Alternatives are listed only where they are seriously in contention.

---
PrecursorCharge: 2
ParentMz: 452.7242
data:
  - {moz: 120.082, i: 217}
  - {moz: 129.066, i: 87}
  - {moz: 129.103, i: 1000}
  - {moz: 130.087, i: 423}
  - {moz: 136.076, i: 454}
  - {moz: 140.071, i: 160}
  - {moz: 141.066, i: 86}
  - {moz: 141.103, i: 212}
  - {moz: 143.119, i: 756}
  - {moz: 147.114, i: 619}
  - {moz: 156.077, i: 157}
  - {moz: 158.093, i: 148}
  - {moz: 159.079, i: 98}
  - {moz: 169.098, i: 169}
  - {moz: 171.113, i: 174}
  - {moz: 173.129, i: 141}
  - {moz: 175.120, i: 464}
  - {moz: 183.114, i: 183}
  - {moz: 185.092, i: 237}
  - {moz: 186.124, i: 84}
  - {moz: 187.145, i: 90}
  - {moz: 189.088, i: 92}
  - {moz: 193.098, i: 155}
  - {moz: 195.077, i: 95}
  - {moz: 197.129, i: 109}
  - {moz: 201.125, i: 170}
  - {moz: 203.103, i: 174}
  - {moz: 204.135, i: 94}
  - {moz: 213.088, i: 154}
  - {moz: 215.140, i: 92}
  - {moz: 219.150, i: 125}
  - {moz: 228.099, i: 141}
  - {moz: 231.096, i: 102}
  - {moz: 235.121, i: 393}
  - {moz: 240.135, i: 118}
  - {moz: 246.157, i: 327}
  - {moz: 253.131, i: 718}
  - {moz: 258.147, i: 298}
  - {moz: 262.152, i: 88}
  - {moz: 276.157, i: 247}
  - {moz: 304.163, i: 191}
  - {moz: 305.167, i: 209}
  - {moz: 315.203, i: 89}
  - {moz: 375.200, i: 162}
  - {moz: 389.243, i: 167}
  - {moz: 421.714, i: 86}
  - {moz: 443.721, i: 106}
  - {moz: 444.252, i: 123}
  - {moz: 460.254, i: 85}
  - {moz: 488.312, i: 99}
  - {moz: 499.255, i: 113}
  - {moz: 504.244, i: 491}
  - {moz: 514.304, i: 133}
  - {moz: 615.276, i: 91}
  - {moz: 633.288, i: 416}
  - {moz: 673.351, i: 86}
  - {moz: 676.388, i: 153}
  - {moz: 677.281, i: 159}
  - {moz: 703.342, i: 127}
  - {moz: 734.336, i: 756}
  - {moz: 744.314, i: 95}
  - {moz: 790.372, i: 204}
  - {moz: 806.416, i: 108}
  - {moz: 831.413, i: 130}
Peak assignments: y1 +R at 175.120; y2 +A at 246.157; y3 +E at 375.200; y4 +E at 504.244; y5 +E at 633.288; y6 +T at 734.336; b2 +GL at 171.113; y1-NH3 at 158.093; y5-H2O at 615.276; a2 at 143.119; p-H2O²⁺ at 443.721
Peptide: GLTEEEAR
P(correct): 0.99
Other candidates: none
Chemical formula: C36H61N11O16; Mass error: +4.5 ppm; Share of listed intensity explained: 28%; Bond coverage: 6 of 7; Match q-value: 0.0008; Stretches of unproven order: G1-L2

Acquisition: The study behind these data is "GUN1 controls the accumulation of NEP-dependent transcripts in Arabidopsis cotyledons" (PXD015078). The sample material stems from Arabidopsis thaliana. Sample details: strain: Col-0; genotype: wild type; material: seedlings (cotyledons); treatment: lincomycin; time: 6 days after sowing; extract: soluble protein fraction. Digest: trypsin. The instrument was Q Exactive.